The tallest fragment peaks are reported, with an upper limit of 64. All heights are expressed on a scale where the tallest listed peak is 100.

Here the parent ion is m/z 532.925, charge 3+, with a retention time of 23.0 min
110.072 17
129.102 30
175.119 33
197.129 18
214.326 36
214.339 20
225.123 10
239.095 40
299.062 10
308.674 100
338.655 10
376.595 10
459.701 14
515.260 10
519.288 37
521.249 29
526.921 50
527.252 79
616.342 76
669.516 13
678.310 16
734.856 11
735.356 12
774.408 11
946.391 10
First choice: QLEEHGEGTPSKER (very likely, 90%)
Molecular formula: C65H105N21O26; Calculated mass: 1595.7540 Da; Explained intensity: 66%; Cleavages seen: 6 of 13; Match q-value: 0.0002; Observed mass: 1595.753 Da; Residues whose order the peaks leave open: E3-E7, G8-T9, S11-E13
Annotation: imm. H 110.07; y1 175.12; b2-NH3 225.12; y5++ 308.67; b6-H2O++ 338.66; y4 519.29; p-H2O+++ 526.92; p-NH3+++ 527.25; y5 616.34; y12++ 678.31; y13++ 734.86; y13++ iso1 735.36; y7 774.41

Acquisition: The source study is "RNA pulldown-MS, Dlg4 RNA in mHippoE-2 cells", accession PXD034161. Sample: Mus musculus. Recorded for this sample: strain: mHippoE-2; material: hippocampal cell line lysate; extract: RNA pulldown, streptavidin-agarose, biotin elution. Digestion was done with trypsin. Source instrument: Q Exactive HF.